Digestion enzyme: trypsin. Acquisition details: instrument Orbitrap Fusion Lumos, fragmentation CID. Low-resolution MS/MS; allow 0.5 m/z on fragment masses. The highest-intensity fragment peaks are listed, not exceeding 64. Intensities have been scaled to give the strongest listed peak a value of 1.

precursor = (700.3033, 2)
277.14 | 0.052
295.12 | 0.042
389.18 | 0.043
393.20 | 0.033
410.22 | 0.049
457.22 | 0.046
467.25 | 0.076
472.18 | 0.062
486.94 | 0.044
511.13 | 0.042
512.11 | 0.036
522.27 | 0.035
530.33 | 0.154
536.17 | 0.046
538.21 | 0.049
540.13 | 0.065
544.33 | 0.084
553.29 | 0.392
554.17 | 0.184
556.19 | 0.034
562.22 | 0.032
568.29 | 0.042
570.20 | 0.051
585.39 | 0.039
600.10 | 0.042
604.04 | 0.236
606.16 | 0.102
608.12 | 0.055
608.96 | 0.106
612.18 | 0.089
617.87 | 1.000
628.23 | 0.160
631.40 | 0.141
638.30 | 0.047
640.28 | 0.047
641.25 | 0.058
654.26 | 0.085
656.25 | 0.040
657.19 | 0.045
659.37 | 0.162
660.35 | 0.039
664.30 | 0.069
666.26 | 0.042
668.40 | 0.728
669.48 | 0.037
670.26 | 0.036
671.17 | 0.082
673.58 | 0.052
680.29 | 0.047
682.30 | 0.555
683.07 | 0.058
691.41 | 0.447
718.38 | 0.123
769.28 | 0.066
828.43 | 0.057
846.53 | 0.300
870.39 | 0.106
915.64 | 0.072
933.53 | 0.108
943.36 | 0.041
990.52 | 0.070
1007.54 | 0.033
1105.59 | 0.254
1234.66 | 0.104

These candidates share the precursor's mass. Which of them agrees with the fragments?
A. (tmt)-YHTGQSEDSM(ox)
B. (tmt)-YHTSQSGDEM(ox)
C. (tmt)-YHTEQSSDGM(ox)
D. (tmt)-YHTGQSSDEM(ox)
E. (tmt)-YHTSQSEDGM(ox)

The answer is (tmt)-YHTSQSGDEM(ox), option B.

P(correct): 0.99
Peak labels: b9^2 (617.87) | y6 (682.30) | precursor-H2O^2 (691.41) | b8^2 (553.29) | b5 (846.53) | b8 (1105.59) | b2 (530.33) | b3 (631.40) | b4 (718.38) | b6 (933.53) | b9-H2O^2 (608.96) | y8 (870.39) | b9 (1234.66) | y4 (467.25) | b6-H2O (915.64) | b7 (990.52) | y6-H2O (664.30) | y7 (769.28) | b5-H2O (828.43) | y2-H2O (277.14) | y3 (410.22) | y5-H2O (536.17) | y2 (295.12) | y9 (1007.54)